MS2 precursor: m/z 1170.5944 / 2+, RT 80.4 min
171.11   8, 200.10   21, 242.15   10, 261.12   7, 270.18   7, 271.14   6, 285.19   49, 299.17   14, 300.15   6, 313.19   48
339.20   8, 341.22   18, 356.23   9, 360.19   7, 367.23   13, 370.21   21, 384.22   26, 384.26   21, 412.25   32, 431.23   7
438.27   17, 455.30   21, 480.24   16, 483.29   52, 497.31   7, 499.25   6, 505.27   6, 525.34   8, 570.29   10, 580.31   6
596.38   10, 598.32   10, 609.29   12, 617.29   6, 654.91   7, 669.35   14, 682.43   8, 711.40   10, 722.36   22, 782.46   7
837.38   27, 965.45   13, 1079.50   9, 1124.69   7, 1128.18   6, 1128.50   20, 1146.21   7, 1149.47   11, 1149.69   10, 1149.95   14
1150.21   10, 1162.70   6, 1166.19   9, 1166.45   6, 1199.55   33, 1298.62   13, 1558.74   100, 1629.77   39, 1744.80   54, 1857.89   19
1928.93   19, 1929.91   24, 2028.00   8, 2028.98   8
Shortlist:
#1 AAGIVAIDAPYVAYQDLEGFEK [99%]
Modifications: none | Chemical formula: C108H162N24O34 | Monoisotopic mass: 2339.1685 Da | Mass error: +2.4 ppm | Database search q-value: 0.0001 | Protein: Citrate lyase (Moth_0400, Q2RLF5) | Species: Moorella thermoacetica
Annotated peaks: {"1558.74": "y13", "1744.80": "y15", "483.29": "b6", "285.19": "a4", "313.19": "b4", "1629.77": "y14", "1199.55": "y10", "412.25": "b5", "455.30": "a6", "384.26": "a5", "200.10": "b3", "1928.93": "y17", "1857.89": "y16", "341.22": "int(AGIV)", "480.24": "y4", "1298.62": "y11", "965.45": "y8", "609.29": "y5", "242.15": "int(AGI)", "711.40": "b8", "596.38": "b7", "171.11": "int(GI)", "2028.00": "y18", "270.18": "int(GIV)", "431.23": "int(APYV)", "360.19": "int(PYV)", "261.12": "int(PY)", "300.15": "int(AID)"}

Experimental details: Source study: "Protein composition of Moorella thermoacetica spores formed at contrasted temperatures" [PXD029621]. Sample species: Moorella thermoacetica ATCC 39073. The study asks how sporulation temperature affects the structure and protein composition of Moorella thermoacetica spores. Spores were produced at the optimal (55 °C) or low-limit (45 °C) temperature, and total spore protein extracts were compared by label-free shotgun proteomics on three biological replicates per temperature. Recorded for this sample: strain: ATCC 39073; material: spores; treatment: sporulation at 55 °C; medium: meat liver agar; extract: total spore protein extract. The proteins underwent trypsin digestion. These are HCD spectra acquired on Exactive Plus.